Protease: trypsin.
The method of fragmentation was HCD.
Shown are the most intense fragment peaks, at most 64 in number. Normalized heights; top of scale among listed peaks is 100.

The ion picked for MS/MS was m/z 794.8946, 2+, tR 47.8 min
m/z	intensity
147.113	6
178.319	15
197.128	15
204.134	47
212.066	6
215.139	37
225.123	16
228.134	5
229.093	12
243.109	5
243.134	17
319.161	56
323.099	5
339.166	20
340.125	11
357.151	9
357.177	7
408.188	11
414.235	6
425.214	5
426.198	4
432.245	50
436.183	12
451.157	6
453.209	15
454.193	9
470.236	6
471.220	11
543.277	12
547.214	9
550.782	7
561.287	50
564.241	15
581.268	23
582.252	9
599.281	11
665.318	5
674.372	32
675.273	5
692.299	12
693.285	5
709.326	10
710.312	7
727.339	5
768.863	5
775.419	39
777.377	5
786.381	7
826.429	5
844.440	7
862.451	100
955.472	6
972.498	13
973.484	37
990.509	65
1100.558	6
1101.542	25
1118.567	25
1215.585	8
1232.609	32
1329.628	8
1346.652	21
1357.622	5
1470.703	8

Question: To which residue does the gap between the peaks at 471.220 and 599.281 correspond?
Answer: Here the gap is 128.061, a match for glutamine (Q) with its residue mass of 128.059.

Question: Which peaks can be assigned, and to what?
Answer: y1 147.113, y2 204.134, a2 215.139, b2-H2O 225.123, LN internal 228.134, NN internal 229.093, NQ internal 243.109, b2 243.134, y3 319.161, b3-H2O 339.166, NNQ internal 357.151, b3 357.177, y4-H2O 414.235, y4 432.245, b4-H2O 453.209, b4-NH3 454.193, LNNQ internal 470.236, b4 471.220, y5-H2O 543.277, y10-H2O++ 550.782, y5 561.287, b5-H2O 581.268, b5-NH3 582.252, b5 599.281, y12-NH3++ 665.318, y6 674.372, b6-H2O 709.326, b6-NH3 710.312, b6 727.339, y7 775.419, parent-NH3++ 786.381, y8-H2O 844.440, y8 862.451, y9-H2O 972.498, y9-NH3 973.484, y9 990.509, y10-H2O 1100.558, y10-NH3 1101.542, y10 1118.567, y11-NH3 1215.585, y11 1232.609, y12-NH3 1329.628, y12 1346.652

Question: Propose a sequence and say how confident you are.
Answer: ELNNQQSTLELDGK, very strong

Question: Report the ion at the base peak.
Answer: The signal at m/z 862.451 is annotated y8: the last 8 residues (STLELDGK), charge 1+.